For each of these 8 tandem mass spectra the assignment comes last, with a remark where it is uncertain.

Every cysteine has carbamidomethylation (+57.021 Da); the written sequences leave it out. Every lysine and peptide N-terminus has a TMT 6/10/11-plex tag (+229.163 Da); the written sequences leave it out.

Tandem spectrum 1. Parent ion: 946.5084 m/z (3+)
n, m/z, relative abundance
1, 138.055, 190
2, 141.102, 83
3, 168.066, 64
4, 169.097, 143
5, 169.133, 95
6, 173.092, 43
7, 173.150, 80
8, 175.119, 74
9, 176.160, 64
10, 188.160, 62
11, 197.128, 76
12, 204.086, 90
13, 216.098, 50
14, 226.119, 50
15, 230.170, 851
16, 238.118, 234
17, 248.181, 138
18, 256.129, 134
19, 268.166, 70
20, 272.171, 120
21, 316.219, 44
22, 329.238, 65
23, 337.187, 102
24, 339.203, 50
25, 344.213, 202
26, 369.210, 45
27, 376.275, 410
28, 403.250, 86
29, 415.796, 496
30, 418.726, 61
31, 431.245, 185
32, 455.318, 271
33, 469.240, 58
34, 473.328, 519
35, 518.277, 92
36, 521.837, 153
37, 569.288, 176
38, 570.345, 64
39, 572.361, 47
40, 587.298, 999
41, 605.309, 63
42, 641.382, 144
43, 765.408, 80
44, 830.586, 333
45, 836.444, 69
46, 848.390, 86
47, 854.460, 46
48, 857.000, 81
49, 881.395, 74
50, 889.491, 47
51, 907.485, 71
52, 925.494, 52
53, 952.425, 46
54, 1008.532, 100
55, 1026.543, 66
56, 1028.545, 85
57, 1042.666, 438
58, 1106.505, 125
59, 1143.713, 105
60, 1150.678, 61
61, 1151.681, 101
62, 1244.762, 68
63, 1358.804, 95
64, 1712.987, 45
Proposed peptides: none found
Precursor neutral mass: 2836.503 Da

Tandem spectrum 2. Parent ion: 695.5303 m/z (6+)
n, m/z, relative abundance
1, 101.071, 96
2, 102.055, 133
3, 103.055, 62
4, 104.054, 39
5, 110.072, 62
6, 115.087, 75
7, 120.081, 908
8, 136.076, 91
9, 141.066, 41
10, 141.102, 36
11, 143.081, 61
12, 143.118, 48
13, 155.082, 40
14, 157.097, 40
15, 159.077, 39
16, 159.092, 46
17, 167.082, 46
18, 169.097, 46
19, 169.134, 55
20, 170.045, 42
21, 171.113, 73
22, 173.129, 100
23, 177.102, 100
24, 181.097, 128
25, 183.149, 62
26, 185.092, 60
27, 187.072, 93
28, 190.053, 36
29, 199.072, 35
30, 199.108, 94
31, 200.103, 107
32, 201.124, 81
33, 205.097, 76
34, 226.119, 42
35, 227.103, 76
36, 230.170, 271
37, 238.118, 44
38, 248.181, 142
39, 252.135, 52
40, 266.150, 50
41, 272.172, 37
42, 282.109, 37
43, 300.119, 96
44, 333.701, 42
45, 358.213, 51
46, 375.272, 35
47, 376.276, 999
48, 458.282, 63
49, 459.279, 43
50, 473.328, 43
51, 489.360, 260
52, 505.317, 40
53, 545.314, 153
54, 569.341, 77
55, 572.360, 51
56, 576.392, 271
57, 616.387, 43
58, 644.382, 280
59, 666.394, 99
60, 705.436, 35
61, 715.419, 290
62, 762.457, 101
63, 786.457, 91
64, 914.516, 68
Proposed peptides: none found
Precursor neutral mass: 4167.138 Da

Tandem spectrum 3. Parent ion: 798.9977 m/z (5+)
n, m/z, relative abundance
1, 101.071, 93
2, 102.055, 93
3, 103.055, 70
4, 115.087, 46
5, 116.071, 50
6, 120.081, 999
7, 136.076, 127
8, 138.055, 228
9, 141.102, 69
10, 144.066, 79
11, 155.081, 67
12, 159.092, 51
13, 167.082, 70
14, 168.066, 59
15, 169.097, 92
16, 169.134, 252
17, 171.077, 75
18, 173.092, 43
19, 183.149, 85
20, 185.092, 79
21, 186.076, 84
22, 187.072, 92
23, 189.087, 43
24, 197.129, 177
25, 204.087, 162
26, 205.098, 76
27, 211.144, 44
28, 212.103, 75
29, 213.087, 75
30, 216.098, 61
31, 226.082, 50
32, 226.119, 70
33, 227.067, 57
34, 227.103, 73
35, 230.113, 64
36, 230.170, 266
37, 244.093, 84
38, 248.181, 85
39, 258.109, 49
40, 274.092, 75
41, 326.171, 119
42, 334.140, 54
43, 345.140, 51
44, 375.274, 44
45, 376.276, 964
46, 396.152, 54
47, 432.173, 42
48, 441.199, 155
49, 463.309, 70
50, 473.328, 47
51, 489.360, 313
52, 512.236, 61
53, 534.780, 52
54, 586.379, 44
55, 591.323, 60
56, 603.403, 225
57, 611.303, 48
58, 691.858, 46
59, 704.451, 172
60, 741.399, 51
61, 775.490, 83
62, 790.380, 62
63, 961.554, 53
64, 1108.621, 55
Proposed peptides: no reliable match
Precursor neutral mass: 3989.952 Da

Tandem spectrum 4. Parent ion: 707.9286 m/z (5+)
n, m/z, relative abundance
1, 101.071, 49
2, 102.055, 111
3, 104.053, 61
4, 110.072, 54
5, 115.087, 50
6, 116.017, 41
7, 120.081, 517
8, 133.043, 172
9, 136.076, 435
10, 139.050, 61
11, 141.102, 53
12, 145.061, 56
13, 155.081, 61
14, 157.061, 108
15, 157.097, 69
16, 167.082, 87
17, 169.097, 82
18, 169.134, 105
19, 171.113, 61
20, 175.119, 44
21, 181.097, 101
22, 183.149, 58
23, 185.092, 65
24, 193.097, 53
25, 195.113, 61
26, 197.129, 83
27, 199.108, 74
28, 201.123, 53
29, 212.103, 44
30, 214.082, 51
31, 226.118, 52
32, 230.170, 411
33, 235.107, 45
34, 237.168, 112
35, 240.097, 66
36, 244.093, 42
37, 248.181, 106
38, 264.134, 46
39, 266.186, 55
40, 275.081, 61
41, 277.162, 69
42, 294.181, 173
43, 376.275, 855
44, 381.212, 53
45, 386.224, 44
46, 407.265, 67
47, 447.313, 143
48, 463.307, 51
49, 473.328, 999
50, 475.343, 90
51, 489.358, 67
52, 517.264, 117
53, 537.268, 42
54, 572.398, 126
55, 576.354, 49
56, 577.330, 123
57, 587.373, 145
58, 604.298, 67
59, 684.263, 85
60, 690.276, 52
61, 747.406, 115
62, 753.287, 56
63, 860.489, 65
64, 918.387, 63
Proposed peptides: unidentified
Precursor neutral mass: 3534.607 Da

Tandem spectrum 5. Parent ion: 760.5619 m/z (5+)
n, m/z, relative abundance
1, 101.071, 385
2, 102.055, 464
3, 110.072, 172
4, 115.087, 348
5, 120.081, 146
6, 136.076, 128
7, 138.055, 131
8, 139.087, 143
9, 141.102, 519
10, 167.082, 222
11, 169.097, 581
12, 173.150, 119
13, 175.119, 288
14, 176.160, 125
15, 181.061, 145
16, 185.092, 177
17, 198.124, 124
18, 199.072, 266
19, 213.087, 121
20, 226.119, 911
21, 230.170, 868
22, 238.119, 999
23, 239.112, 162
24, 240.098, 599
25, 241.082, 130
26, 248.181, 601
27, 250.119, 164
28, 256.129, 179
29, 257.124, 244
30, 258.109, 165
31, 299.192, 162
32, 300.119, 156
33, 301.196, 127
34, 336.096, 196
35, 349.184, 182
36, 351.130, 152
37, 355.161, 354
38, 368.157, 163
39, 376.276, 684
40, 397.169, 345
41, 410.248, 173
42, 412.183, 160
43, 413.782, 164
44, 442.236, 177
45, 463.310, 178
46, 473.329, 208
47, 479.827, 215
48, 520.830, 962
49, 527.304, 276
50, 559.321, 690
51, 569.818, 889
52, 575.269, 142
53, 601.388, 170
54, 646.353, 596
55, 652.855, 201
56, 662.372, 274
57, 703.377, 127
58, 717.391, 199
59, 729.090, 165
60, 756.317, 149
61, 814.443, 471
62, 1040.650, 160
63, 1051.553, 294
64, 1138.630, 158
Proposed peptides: unidentified
Precursor neutral mass: 3797.773 Da

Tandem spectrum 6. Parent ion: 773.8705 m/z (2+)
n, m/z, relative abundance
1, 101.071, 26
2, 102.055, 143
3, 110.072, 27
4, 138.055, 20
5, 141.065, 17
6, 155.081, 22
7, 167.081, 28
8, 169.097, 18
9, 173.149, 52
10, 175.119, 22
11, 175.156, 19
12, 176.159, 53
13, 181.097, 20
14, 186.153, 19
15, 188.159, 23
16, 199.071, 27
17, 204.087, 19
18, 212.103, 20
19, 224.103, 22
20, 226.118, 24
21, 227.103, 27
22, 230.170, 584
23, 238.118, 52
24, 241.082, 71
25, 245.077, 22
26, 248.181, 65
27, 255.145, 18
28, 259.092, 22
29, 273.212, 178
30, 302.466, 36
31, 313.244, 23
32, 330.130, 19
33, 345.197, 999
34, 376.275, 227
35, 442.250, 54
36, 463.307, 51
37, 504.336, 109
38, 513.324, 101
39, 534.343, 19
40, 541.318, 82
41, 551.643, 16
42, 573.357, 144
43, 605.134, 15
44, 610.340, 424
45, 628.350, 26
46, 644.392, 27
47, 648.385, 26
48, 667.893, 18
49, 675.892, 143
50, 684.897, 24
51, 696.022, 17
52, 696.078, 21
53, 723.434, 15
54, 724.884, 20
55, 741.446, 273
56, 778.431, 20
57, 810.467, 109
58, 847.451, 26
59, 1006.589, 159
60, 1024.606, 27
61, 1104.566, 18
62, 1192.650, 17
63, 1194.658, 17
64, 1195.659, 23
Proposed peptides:
#1 DPVS[+79.9663]PAS[+79.9663]QK (99%)
Elemental formula: C55[13C]8H107N13[15N]2O25P2
Mass error: +1.1 ppm
Precursor neutral mass: 1545.726 Da
Residues whose order the peaks leave open: S4-S7
Matched peaks: 101.071: imm Q | 169.097: internal PA | 230.170: whole tag | 345.197: b(1) | 376.275: y(1) | 442.250: b(2) | 504.336: y(2) | 513.324: a(3) | 541.318: b(3) | 573.357: y(3)-H3PO4 | 610.340: b(4)-H3PO4 | 644.392: y(4)-H3PO4 | 724.884: parent-H3PO4²⁺ | 741.446: y(5)-H3PO4 | 778.431: b(6)-H3PO4 | 1104.566: y(8)-H3PO4

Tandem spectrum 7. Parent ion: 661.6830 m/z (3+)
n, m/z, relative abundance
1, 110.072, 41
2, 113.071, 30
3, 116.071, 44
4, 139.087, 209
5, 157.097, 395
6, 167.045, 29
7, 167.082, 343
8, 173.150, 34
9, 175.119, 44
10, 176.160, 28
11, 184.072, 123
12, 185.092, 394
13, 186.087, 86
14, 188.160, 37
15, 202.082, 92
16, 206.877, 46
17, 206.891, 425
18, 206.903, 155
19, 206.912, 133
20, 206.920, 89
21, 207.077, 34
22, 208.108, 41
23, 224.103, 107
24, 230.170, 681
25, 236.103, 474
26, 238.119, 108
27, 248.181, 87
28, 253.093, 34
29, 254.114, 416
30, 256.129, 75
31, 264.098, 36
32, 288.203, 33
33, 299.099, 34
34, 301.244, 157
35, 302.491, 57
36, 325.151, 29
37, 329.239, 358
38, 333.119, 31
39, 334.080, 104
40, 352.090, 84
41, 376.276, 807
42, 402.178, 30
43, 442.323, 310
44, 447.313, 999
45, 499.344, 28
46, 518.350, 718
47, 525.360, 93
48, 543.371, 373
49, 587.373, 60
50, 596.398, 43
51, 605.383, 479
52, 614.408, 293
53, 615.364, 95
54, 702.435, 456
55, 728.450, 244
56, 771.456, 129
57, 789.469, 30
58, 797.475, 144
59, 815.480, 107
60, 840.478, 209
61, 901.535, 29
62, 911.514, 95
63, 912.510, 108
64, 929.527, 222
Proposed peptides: unidentified
Precursor neutral mass: 1982.027 Da

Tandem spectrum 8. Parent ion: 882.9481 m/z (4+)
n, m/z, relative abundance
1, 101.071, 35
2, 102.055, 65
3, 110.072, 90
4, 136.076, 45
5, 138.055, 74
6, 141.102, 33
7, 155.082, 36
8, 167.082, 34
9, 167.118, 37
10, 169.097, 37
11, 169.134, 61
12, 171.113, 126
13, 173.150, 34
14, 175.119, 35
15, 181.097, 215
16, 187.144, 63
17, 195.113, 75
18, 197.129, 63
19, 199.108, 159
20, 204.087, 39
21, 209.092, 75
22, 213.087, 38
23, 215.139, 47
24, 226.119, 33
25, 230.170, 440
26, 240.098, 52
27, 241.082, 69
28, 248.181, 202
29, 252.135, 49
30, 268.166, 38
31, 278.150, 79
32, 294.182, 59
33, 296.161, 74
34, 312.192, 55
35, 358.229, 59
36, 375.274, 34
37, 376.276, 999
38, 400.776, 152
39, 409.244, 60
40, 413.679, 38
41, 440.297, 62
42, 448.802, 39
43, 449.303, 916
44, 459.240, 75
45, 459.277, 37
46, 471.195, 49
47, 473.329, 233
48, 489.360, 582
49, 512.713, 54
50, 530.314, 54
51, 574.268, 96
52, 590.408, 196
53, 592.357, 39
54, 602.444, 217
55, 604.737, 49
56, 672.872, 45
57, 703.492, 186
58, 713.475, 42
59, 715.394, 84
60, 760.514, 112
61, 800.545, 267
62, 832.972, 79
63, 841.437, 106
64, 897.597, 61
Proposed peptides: none found
Precursor neutral mass: 3527.763 Da

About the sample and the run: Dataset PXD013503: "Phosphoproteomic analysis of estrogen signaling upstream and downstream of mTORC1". Material from Homo sapiens was analysed. The mass spectrometer was Q Exactive.